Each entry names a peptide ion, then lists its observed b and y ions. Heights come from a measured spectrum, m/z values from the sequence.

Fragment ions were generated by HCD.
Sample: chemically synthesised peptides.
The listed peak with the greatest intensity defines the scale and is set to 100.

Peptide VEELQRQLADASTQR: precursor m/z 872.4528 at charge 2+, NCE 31
175.119	16	y1
229.118	7	b2
303.178	3	y2
358.161	7	b3
404.225	1	y3
471.245	2	b4
491.257	4	y4
562.294	100	y5
573.305	1	y10++
591.809	1	b10++
637.334	1	y11++
677.321	9	y6
693.876	24	y12++
748.358	11	y7
755.405	7	b6
758.397	39	y13++
861.442	8	y8
883.463	3	b7
989.501	11	y9
996.547	6	b8
1067.584	6	b9
1182.611	70	b10
1253.648	6	b11
1340.680	4	b12
1441.728	1	b13
1569.787	3	b14

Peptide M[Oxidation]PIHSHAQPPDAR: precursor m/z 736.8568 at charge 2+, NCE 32
175.119	6	y1
245.095	9	b2
246.156	100	y2
358.180	24	b3
446.225	6	y8++
458.236	6	y4
495.238	12	b4
555.289	56	y5
558.271	32	y10++
582.270	22	b5
614.813	8	y11++
663.339	11	y12++
683.347	10	y6
719.329	9	b6
754.384	21	y7
891.443	26	y8
918.425	22	b8
978.475	45	y9
1115.534	35	y10
1227.557	11	b11

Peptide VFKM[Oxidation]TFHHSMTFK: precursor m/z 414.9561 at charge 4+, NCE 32
147.113	100	y1
247.144	4	b2
294.181	48	y2
375.684	41	y6++
395.229	32	y3
444.213	50	y7++
470.893	14	y11+++
517.747	13	y8++
519.916	16	y12+++
526.269	17	y4
566.274	3	b9++
568.271	18	y9++
613.301	55	y5
641.789	30	y10++
705.836	11	y11++
750.360	45	y6
887.419	15	y7
1034.488	7	y8
1135.535	4	y9

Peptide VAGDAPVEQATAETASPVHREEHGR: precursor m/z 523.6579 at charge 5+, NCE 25
171.113	35	b2
175.119	6	y1
228.134	11	b3
343.161	7	b4
372.860	10	y9+++
401.871	12	y10+++
414.198	57	b5
425.550	5	y11+++
459.232	16	y12+++
460.726	7	y7++
498.242	8	y4
502.247	22	y13+++
510.260	3	y8++
511.251	60	b6
525.926	38	y14+++
558.786	65	y9++
559.608	53	y15+++
583.287	62	y16+++
602.302	56	y10++
610.320	46	b7
625.973	15	y17+++
637.821	63	y11++
668.988	17	y18+++
688.345	100	y12++
702.010	6	y19+++
734.361	21	y20+++
739.362	14	b8
752.866	73	y13++
788.385	45	y14++
838.909	22	y15++
867.421	15	b9
874.427	20	y16++

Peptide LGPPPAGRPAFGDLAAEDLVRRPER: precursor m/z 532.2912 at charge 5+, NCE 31
171.113	25	b2
175.119	22	y1
268.166	7	b3
309.195	13	y7+++
347.537	9	y8+++
365.218	3	b4
401.214	2	y3
414.230	3	y10+++
437.909	4	y11+++
463.288	14	y7++
475.604	8	y12+++
513.946	1	y13+++
520.802	7	y8++
532.953	6	y14+++
559.809	3	b12++
581.976	1	y15+++
585.323	6	y9++
620.841	12	y10++
638.006	5	y17+++
656.360	9	y11++
709.047	7	y19+++
709.383	6	b15++
712.902	7	y12++
732.726	17	y20+++
765.077	100	y21+++
797.428	81	y22+++
798.926	1	y14++
956.505	2	y17++

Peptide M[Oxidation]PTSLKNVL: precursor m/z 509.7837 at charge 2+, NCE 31
132.102	85	y1
231.170	30	y2
245.095	100	b2
436.266	42	y8++
444.236	29	b8++
473.308	33	y4
546.259	19	b5
586.392	20	y5
673.424	22	y6
674.354	47	b6
774.472	40	y7
788.397	22	b7

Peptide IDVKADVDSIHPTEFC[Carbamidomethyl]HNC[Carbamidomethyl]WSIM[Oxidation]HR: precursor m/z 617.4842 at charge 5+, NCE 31
175.119	51	y1
229.118	61	b2
286.652	14	y4++
312.178	45	y2
330.168	12	y5++
459.213	98	y3
560.245	26	y8++
572.297	50	y4
597.312	62	b11++
628.774	29	y9++
630.933	100	y14+++
642.346	24	b6
659.329	66	y5
676.619	31	y15+++
743.324	94	y17+++
747.002	42	b19+++
781.667	47	y18+++
782.324	50	y11++
814.689	18	y19+++
845.409	27	y6
853.032	22	y20+++
876.711	38	y21+++
897.369	24	y13++
943.473	24	b9
945.895	97	y14++
1005.439	29	y7
1056.557	17	b10

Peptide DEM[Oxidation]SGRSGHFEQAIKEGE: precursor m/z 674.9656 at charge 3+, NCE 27
148.060	28	y1
205.082	19	y2
245.077	29	b2
334.124	10	y3
392.112	10	b3
462.219	57	y4
487.193	82	b9++
525.759	12	y9++
560.727	44	b10++
575.304	33	y5
594.288	16	y10++
622.799	4	y11++
625.249	83	b11++
646.341	37	y6
666.315	19	y12++
689.278	62	b12++
724.797	100	b13++
772.876	16	y14++
774.399	33	y7
781.339	54	b14++
816.392	39	y15++
836.320	14	b8
845.386	16	b15++
889.910	26	y16++
903.442	35	y8
909.907	14	b16++
973.379	30	b9
1050.510	17	y9

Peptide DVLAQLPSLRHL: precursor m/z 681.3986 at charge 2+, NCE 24
132.102	1	y1
215.103	16	b2
269.161	6	y2
328.187	26	b3
361.719	1	y6++
399.224	20	b4
418.261	1	y7++
425.262	5	y3
482.290	5	y8++
517.809	18	y9++
527.282	20	b5
538.346	1	y4
547.322	1	b10++
574.351	25	y10++
615.851	10	b11++
623.885	6	y11++
625.378	6	y5
640.366	25	b6
722.431	100	y6
835.515	23	y7
963.573	19	y8
1034.611	13	y9
1093.636	4	b10
1147.695	2	y10